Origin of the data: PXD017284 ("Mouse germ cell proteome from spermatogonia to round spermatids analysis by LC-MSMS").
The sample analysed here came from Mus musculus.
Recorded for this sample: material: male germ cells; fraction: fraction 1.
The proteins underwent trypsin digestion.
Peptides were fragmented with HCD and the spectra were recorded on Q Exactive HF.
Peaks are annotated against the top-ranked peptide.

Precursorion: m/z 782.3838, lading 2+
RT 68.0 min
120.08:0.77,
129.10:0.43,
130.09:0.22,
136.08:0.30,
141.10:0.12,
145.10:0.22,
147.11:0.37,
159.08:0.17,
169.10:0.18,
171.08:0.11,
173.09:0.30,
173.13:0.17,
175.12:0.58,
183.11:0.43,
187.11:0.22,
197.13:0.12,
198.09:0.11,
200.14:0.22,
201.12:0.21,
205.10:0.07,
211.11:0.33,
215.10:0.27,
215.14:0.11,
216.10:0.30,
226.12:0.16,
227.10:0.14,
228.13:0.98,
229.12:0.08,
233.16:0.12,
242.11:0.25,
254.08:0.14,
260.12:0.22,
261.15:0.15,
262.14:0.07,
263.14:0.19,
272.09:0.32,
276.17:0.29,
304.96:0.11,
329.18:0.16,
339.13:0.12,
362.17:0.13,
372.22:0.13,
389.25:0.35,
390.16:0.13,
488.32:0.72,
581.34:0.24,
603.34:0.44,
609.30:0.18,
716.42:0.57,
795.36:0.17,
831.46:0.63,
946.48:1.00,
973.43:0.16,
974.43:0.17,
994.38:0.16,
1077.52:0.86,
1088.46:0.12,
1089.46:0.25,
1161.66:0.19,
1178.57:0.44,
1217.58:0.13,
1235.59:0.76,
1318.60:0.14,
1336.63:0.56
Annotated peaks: y1 175.12, y2 276.17, y3 389.25, y4 488.32, y5 603.34, y6 716.42, y7 831.46, y8 946.48, y9 1077.52, y10 1178.57, y11 1235.59, y12 1336.63, b2 228.13, b3 329.18, y3-17 372.22, y11-18 1217.58, y11-18^2 609.30, b2-17 211.11, a2 200.14, internal TG 159.08, internal DV-28 187.11, internal LT-18 197.13, internal NT-18 198.09, internal DL-28 201.12, internal DV 215.10, internal LT 215.14, internal NT 216.10, internal DL 229.12, internal TGT-18 242.11, internal TGT 260.12
Interpretation: LNTGTMDDLDVLTR
Conf.: 99%
Theoretical neutral mass: 1562.7610 Da
Precursor error: -5.1 ppm
Explained intensity: 62%
Cleavages seen: 12 of 13
From protein: Kinesin-like protein KIF20B (Kif20b, Q80WE4)
Species: Mus musculus
Neutral mass: 1562.753 Da